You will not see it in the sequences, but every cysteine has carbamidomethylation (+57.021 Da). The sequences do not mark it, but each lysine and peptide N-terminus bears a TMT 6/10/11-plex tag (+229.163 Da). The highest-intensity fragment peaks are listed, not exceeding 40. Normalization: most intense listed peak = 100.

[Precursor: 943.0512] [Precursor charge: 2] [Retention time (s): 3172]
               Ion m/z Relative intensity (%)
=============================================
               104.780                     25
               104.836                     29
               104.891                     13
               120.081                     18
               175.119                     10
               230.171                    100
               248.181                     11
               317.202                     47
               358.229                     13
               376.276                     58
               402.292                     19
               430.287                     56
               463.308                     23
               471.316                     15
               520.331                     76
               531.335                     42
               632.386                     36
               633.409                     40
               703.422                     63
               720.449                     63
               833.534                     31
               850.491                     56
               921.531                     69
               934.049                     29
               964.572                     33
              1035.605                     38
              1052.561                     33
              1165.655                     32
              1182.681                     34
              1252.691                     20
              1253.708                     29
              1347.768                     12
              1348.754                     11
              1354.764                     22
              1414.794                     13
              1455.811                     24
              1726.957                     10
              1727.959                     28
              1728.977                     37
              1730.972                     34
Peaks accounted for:
  376.28 y1 +K
  463.31 y2 +S
  520.33 y3 +G
  633.41 y4 +L
  720.45 y5 +S
  833.53 y6 +L
  964.57 y7 +M
  1035.61 y8 +A
  1182.68 y9 +F
  1253.71 y10 +A
  1354.76 y11 +T
  1455.81 y12 +T
  317.20 b1 +S
  430.29 b2 +I
  531.34 b3 +T
  632.39 b4 +T
  703.42 b5 +A
  850.49 b6 +F
  921.53 b7 +A
  1052.56 b8 +M
  1165.66 b9 +L
  1252.69 b10 +S
  1347.77 b11-H2O
  402.29 a2
  934.05 parent-H2O²⁺
  120.08 imm F
  230.17 cleaved tag
Top hit: SITTAFAMLSLGSK
Estimated confidence: very strong
PTMs: only the fixed ones
Elemental formula: C79[13C]8H147N17[15N]2O24S
Monoisotopic mass: 1884.0796 Da
Error: +4.4 ppm
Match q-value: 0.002

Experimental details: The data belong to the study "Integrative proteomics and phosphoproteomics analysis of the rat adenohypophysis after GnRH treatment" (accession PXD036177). Sample organism: Rattus norvegicus. Experimental condition: material: adenohypophysis; multiplexed conditions: negative control and GnRH (gonadorelin) treated. The protein sample was treated with trypsin for digestion. Mass spectrometer Q Exactive HF, fragmentation HCD.